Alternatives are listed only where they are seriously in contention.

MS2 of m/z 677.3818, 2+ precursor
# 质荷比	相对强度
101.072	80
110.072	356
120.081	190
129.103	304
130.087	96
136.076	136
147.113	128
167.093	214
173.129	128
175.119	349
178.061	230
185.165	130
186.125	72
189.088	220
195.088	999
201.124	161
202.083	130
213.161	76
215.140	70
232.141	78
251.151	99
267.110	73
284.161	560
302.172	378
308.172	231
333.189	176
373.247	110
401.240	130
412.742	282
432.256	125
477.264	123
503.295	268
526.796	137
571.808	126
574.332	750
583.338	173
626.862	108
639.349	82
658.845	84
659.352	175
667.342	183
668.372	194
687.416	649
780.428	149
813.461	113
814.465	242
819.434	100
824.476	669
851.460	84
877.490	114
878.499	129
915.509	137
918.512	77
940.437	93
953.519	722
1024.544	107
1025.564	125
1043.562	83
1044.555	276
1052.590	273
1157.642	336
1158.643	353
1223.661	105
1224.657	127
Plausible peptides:
1. TSLVEHLAAVTGR (confidence 0.99)
Modified residues: none
Formula: C58H100N18O19
Monoisotopic mass: 1352.7412 Da
Precursor mass error: +5.8 ppm
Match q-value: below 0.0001
Source protein: Midasin (Mdn1, A2ANY6)
Organism: Mus musculus
Order not fixed by the main ion series: none
Interpreted peaks: {"574.33": "y6", "953.52": "y9", "824.48": "y8", "687.42": "y7", "284.16": "b3-H2O", "302.17": "b3", "110.07": "Imm-H", "175.12": "y1", "412.74": "y8 2+", "1052.59": "y10", "503.30": "y5", "189.09": "b2", "668.37": "p-H2O 2+", "667.34": "b6", "333.19": "y3", "583.34": "y11 2+", "201.12": "int. SL", "780.43": "b7", "526.80": "y10 2+", "401.24": "b4", "185.17": "int. LV-CO", "173.13": "int. SL-CO", "432.26": "y4", "477.26": "y9 2+", "373.25": "a4", "626.86": "y12 2+", "251.15": "int. HL", "851.46": "b8", "639.35": "a6", "232.14": "y2", "213.16": "int. LV", "267.11": "int. EH"}

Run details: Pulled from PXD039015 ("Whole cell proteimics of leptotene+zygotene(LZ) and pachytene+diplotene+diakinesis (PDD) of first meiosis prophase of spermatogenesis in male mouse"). Biological source: Mus musculus. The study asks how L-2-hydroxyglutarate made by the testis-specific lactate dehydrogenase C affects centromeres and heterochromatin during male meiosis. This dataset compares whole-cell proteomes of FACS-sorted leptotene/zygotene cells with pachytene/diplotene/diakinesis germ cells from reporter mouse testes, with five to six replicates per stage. Digestion: trypsin. The fragmentation method was HCD, and the measurements were made on Q Exactive Plus.